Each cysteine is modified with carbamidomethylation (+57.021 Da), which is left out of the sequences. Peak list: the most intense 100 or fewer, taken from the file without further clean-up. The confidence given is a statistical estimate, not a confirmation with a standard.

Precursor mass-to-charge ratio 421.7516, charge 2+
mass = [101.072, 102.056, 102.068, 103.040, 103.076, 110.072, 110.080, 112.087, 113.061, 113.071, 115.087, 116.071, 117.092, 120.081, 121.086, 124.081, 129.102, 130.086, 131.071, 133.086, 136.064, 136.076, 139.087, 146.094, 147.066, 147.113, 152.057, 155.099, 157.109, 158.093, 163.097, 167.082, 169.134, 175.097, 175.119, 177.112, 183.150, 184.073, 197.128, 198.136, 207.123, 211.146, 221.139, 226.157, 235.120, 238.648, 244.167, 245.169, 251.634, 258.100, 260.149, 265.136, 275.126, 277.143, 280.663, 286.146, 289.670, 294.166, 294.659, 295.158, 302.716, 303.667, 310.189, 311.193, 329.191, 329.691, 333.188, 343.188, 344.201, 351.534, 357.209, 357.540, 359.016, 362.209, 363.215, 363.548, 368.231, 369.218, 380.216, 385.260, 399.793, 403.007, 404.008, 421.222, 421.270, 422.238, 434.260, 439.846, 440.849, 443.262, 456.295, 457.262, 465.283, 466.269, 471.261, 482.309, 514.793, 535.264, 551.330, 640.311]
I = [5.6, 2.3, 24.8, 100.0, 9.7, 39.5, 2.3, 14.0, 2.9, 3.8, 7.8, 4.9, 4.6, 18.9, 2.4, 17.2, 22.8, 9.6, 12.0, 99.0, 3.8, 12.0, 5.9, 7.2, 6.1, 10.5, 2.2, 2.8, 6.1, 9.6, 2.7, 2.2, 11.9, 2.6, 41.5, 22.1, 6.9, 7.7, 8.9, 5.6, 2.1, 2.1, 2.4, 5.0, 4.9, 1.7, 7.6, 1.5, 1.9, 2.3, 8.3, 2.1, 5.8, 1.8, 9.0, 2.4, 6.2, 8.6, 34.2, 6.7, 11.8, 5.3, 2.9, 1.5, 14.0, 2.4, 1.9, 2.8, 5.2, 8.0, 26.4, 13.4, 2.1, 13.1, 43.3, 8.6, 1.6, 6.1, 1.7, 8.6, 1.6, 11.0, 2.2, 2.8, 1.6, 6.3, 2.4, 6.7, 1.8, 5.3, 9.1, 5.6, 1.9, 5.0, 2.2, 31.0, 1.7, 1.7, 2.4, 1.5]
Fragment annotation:
175.119	y1 +R
369.218	y3 +PP
482.309	y4 +I
157.109	y1-H2O
158.093	y1-NH3
465.283	y4-NH3
112.087	R-NH3 immonium
ID: KMTIPPR (0.90)
Precursor mass error: +5.0 ppm; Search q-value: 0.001; Protein match: Nonribosomal peptide synthase 2 (NCU07119, Q7S6D3); Residues: 1392-1398; Species: Neurospora crassa; Measured neutral mass: 841.489 Da

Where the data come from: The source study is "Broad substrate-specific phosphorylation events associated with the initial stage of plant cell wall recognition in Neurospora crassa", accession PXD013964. The sample was sourced from Neurospora crassa. Digestion enzyme: trypsin. Measurements were performed with Q Exactive as the instrument.